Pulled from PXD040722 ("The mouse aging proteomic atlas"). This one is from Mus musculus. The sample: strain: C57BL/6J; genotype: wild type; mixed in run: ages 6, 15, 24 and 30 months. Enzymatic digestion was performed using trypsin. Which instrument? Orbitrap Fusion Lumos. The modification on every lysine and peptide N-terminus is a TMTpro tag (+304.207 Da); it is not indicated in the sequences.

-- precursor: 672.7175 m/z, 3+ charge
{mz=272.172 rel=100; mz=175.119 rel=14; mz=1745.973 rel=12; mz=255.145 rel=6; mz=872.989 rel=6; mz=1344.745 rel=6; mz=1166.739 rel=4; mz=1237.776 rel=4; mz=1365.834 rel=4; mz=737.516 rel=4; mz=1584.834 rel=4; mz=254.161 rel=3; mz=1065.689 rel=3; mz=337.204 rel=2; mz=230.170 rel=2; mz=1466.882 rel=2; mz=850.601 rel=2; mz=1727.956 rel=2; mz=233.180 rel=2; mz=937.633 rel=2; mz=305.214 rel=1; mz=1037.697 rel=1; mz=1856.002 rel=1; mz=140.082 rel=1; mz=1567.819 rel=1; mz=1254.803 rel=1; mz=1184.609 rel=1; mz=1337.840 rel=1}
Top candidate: KISQTAQTYDPR
Match confidence: 99%
Modified residues: only the fixed ones
Formula: C76[13C]14H148N20[15N]4O27
Intensity explained: 82%
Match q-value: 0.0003
From protein: Ryanodine receptor 1 (Ryr1, E9PZQ0)
Species: Mus musculus
Order not fixed by the main ion series: Y9-D10
Peak assignments:
{mz=272.172 rel=100 label=y2; mz=175.119 rel=14 label=y1; mz=1745.973 rel=12 label=?; mz=255.145 rel=6 label=y2-NH3; mz=872.989 rel=6 label=b10 2+; mz=1344.745 rel=6 label=?; mz=1166.739 rel=4 label=b5; mz=1237.776 rel=4 label=b6; mz=1365.834 rel=4 label=b7; mz=737.516 rel=4 label=b1; mz=1584.834 rel=4 label=?; mz=254.161 rel=3 label=y2-H2O; mz=1065.689 rel=3 label=b4; mz=337.204 rel=2 label=?; mz=230.170 rel=2 label=?; mz=1466.882 rel=2 label=b8; mz=850.601 rel=2 label=b2; mz=1727.956 rel=2 label=b10-NH3; mz=233.180 rel=2 label=?; mz=937.633 rel=2 label=b3; mz=305.214 rel=1 label=whole tag; mz=1037.697 rel=1 label=a4; mz=1856.002 rel=1 label=?; mz=140.082 rel=1 label=?; mz=1567.819 rel=1 label=?; mz=1254.803 rel=1 label=?; mz=1184.609 rel=1 label=?; mz=1337.840 rel=1 label=a7}